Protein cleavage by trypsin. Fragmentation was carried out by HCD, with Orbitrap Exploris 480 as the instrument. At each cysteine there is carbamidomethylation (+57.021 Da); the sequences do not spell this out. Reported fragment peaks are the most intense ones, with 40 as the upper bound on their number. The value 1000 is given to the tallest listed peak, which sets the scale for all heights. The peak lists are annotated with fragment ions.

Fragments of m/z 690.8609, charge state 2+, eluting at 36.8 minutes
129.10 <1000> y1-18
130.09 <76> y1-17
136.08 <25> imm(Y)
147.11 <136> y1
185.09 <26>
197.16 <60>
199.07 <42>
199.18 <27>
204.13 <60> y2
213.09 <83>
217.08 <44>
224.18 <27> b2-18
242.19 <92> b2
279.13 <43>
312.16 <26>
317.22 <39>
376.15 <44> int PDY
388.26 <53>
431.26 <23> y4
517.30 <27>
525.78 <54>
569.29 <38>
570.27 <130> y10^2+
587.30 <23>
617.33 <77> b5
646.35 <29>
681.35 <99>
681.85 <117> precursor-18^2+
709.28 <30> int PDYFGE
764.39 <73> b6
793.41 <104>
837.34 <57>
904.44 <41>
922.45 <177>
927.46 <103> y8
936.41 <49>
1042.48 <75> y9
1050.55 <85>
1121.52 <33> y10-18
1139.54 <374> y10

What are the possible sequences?
KIPDYFGEQVGK (confidence 0.99)
Likely co-fragmented peptide: ESLKEFEEAGIK (2+, m/z 690.36): b2 217.08, y3 317.22, y4 388.26, y5 517.30, b5 587.30, y7 793.41, y8 922.45, y9 1050.55